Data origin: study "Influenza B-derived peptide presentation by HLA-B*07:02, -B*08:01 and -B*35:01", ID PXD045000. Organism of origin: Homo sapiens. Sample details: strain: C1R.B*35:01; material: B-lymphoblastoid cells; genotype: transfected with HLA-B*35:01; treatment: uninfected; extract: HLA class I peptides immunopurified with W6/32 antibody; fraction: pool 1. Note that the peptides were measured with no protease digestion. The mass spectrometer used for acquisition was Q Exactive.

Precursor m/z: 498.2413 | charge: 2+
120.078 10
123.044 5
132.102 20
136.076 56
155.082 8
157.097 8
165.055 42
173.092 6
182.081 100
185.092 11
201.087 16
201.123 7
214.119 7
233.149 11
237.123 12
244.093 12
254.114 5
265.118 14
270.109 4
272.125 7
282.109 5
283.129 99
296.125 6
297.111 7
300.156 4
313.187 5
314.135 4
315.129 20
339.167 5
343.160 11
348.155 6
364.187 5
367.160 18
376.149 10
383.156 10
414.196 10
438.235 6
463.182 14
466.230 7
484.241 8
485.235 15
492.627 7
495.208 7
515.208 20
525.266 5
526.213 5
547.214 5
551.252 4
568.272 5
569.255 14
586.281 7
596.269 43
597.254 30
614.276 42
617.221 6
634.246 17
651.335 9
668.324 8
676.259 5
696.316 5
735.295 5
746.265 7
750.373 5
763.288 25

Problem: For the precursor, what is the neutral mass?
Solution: 994.468 Da, calculated as (m/z − 1.00728) × 2.

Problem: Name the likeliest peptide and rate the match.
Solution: EAAENVVTY
Confidence: 0.99

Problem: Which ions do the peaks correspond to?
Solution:
182.081  y1
283.129  y2
136.076  imm Y
596.269  b6-H2O
614.276  b6
597.254  b6-NH3
315.129  internal AEN
515.208  b5
201.087  b2
265.118  y2-H2O
244.093  internal EN
343.160  internal ENV
414.196  internal AENV
383.156  b4-H2O
201.123  internal VT
214.119  internal NV
586.281  a6
272.125  b3
173.092  a2
696.316  b7-NH3
313.187  internal NVV
254.114  b3-H2O
364.187  y3-H2O